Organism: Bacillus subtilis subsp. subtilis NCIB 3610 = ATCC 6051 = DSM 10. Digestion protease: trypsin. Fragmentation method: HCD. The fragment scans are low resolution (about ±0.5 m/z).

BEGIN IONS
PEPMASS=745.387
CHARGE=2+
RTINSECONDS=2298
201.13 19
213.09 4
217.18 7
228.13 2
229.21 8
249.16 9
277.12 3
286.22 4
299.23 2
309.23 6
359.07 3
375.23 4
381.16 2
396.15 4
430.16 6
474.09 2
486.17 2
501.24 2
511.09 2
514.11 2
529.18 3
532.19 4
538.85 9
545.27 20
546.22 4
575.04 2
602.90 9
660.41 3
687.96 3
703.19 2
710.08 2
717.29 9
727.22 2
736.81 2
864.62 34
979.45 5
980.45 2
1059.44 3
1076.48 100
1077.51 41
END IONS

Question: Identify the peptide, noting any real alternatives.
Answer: DLGKPDFGDAVSIR, confident

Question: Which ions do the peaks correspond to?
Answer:
- a2, 201.13
- b2, 229.21
- b3, 286.22
- y3, 375.23
- b4-H2O, 396.15
- y4, 474.09
- b5, 511.09
- y10^2, 538.85
- y5, 545.27
- y5 isotope, 546.22
- y11^2, 602.90
- y6, 660.41
- y13^2, 687.96
- y7, 717.29
- y8, 864.62
- y9, 979.45
- y9 isotope, 980.45
- y10-NH3, 1059.44
- y10, 1076.48
- y10 isotope, 1077.51

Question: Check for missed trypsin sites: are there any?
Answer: The peptide contains none.

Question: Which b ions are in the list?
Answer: b2, b3 and b5.

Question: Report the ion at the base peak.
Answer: m/z 1076.48 corresponds to y10, i.e. the last 10 residues (PDFGDAVSIR), charge 1+.

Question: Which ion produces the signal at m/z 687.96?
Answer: The m/z 687.96 peak is y13^2, meaning the last 13 residues (LGKPDFGDAVSIR), charge 2+.